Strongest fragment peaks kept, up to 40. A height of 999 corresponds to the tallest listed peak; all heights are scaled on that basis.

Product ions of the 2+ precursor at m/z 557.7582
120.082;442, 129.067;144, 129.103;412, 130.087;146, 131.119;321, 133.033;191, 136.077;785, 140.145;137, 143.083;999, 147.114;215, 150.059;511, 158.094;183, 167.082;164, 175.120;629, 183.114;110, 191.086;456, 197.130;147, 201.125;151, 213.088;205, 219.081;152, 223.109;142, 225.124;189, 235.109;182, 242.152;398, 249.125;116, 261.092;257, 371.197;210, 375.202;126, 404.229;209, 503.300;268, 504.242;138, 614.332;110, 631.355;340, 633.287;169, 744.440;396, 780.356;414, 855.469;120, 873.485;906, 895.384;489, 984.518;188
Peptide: KTENISYEM
How sure: tentative
Other candidates: n/a
Fragment assignments: 150.059 = y1, 261.092 = y2-H2O, 136.077 = Imm-Y

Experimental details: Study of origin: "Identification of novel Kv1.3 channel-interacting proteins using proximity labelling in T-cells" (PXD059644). The sample was sourced from Homo sapiens. Experimental condition: strain: Jurkat clone E6-1; material: cells; medium: RPMI-1640 with 10% FBS. The peptides come from proteins digested with trypsin. Spectrometer: Q Exactive. Charge deconvolution was applied to those fragments whose charge was readable.